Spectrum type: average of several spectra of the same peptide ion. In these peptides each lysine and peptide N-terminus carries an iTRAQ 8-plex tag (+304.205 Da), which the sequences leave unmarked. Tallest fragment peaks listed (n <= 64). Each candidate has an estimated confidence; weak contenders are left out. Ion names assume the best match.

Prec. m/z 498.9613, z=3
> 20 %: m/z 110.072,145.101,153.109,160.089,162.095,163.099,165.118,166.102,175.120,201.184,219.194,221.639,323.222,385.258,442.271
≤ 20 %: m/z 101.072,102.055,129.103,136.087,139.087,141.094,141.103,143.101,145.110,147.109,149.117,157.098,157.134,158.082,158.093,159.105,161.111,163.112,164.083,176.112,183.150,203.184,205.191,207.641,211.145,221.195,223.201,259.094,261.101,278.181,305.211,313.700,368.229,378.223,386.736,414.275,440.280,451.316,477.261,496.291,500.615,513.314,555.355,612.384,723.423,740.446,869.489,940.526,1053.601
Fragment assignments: 175.120 = y(1), 385.258 = y(3), 513.314 = y(4), 612.384 = y(5), 740.446 = y(6), 869.489 = y(7), 940.526 = y(8), 1053.601 = y(9), 442.271 = b(1), 221.639 = b(1)^2, 555.355 = b(2), 278.181 = b(2)^2, 313.700 = b(3)^2, 378.223 = b(4)^2, 158.093 = y(1)-NH3, 368.229 = y(3)-NH3, 496.291 = y(4)-NH3, 723.423 = y(6)-NH3, 414.275 = a(1), 101.072 = Q immonium, 102.055 = E immonium, 110.072 = H immonium, 305.211 = intact tag
Leading candidate: HLAEQVQPLR
Estimated probability: 99%
Mods: only the fixed ones
Chemical formula: C59[13C]7H111N20[15N]O18
Calculated monoisotopic mass: 1493.8621 Da
Protein: Chromosome partition protein MukB (mukB, P22523)
Species: Escherichia coli
Residues whose order the peaks leave open: P8-L9

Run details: The sample was prepared from Escherichia coli. Fragmentation = HCD.